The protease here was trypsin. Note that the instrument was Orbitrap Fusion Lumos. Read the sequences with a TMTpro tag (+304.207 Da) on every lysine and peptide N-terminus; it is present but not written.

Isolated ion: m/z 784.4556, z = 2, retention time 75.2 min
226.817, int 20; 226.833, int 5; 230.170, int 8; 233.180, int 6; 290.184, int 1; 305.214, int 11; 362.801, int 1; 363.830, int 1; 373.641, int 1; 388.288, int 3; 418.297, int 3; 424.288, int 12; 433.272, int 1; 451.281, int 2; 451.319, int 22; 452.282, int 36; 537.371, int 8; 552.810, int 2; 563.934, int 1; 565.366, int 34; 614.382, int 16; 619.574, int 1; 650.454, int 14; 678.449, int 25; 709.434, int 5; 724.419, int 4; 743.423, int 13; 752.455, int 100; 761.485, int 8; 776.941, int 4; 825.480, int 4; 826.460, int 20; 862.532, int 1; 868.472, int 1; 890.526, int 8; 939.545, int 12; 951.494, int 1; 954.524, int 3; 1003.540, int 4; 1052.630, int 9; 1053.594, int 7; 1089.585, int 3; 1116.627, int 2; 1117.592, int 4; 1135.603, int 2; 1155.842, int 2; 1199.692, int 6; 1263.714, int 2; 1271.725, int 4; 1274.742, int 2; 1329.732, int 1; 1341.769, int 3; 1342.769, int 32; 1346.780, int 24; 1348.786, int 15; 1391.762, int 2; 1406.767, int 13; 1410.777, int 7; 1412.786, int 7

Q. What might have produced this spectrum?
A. FIIM(ox)EYK (0.99)

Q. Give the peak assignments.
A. 305.214 -> tag ion, 424.288 -> a1, 451.319 -> y1, 452.282 -> b1, 537.371 -> a2, 565.366 -> b2, 614.382 -> y2, 650.454 -> a3, 678.449 -> b3, 743.423 -> y3, 752.455 -> parent-CH4SO^2+, 761.485 -> b4-CH4SO, 825.480 -> b4, 826.460 -> y4-CH4SO, 890.526 -> b5-CH4SO, 939.545 -> y5-CH4SO, 954.524 -> b5, 1003.540 -> y5, 1052.630 -> y6-CH4SO, 1053.594 -> b6-CH4SO, 1116.627 -> y6, 1117.592 -> b6

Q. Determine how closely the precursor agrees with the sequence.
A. With a calculated m/z of 784.4561, the error comes to -0.7 ppm.

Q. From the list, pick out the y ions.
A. y1, y2, y3, y5 and y6.

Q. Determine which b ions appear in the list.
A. b1, b2, b3, b4, b5 and b6.